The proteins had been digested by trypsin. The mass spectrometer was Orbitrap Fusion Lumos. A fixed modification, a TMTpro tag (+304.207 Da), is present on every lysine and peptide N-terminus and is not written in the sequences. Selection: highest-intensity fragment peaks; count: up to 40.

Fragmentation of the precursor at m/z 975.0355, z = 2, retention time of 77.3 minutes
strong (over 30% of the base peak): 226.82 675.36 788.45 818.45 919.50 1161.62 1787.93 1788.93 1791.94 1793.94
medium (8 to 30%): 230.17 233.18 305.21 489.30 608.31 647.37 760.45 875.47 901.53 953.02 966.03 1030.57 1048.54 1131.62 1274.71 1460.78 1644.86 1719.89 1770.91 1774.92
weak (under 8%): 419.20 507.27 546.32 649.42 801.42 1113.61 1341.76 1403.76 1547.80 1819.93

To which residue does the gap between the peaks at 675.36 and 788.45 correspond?
Here the gap is 113.09, a match for leucine or isoleucine (L/I) with its residue mass of 113.08.

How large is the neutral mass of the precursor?
A neutral mass of 1948.056 Da follows from (m/z − 1.00728) × 2.

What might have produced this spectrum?
  PSGEIIETPITANFR (confidence 99%)

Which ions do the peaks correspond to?
507.27,y4
608.31,y5
818.45,y7
919.50,y8
1048.54,y9
1161.62,y10
1274.71,y11
1403.76,y12
1460.78,y13
1547.80,y14
489.30,b2
546.32,b3
675.36,b4
788.45,b5
901.53,b6
1030.57,b7
1131.62,b8
1341.76,b10
419.20,y3-NH3
801.42,y7-NH3
1113.61,b8-H2O
647.37,a4
760.45,a5
966.03,p-H2O^2+
305.21,whole tag

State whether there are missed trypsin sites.
No.

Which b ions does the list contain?
b2, b3, b4, b5, b6, b7, b8 and b10.

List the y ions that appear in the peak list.
y4, y5, y7, y8, y9, y10, y11, y12, y13 and y14.

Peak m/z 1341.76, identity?
Identity of m/z 1341.76: b10 - the first 10 residues (PSGEIIETPI), charge 1+.